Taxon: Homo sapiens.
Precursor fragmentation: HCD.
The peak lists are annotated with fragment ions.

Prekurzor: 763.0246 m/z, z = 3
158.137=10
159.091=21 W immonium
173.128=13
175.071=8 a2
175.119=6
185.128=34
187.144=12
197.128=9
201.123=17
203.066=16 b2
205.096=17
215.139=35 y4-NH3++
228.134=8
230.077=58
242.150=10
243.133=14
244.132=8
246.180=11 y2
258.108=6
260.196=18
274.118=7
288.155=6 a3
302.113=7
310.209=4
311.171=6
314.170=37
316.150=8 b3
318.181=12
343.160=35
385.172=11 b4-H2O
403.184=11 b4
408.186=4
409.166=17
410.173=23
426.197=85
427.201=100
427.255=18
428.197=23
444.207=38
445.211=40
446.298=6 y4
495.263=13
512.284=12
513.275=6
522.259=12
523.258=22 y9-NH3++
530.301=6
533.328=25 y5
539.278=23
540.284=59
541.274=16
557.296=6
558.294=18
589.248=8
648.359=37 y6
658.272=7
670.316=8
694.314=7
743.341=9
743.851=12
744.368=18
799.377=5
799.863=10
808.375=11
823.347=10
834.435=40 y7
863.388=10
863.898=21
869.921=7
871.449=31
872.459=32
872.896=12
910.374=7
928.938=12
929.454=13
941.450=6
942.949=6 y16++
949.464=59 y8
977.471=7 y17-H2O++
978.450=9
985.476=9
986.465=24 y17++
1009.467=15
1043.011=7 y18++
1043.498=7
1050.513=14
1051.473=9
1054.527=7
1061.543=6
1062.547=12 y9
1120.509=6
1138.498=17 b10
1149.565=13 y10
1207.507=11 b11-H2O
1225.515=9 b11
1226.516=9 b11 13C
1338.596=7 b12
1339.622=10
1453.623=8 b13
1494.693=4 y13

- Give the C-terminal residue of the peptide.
  Lysine, symbol K.

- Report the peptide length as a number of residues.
  20 amino acid residues.

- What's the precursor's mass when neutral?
  2286.052 Da; that is (m/z − 1.00728) times 3.

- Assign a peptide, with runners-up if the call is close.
  SDISFDKTDESLDWDSSLVK (confidence 0.99)

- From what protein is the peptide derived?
  Rac GTPase-activating protein 1 (RACGAP1, Q9H0H5), residues 154 to 173.

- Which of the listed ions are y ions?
  y2, y4, y5, y6, y7, y8, y9, y10, y13, y16, y17 and y18.

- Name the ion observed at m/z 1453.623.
  Ion b13 is the peak at m/z 1453.623: the first 13 residues (SDISFDKTDESLD), charge 1+.